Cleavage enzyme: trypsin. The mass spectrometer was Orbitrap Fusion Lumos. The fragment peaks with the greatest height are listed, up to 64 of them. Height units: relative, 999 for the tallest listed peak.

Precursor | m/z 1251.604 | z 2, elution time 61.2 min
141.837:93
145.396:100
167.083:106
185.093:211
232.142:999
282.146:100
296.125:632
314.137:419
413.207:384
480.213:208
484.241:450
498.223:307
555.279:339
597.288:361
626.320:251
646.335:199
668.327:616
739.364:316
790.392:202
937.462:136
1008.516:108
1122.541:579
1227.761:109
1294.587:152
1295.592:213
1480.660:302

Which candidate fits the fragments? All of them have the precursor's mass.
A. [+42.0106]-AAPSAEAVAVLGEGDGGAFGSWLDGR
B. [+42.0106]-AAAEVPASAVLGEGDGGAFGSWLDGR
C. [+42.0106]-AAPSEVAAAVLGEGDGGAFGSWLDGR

C, that is, [+42.0106]-AAPSEVAAAVLGEGDGGAFGSWLDGR. Matched b and y ions per candidate: 10 for A, 10 for B and 13 for C.

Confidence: near certain, 99%
Annotated peaks: 232.142 (y2) | 646.335 (y5) | 790.392 (y7) | 937.462 (y8) | 1122.541 (y11) | 1294.587 (y13) | 1480.660 (y15) | 185.093 (b2) | 282.146 (b3) | 498.223 (b5) | 597.288 (b6) | 668.327 (b7) | 739.364 (b8) | 167.083 (b2-H2O) | 480.213 (b5-H2O) | 296.125 (internal PSE-H2O) | 314.137 (internal PSE) | 413.207 (internal PSEV) | 484.241 (internal PSEVA) | 555.279 (internal PSEVAA) | 1295.592 (y13 13C)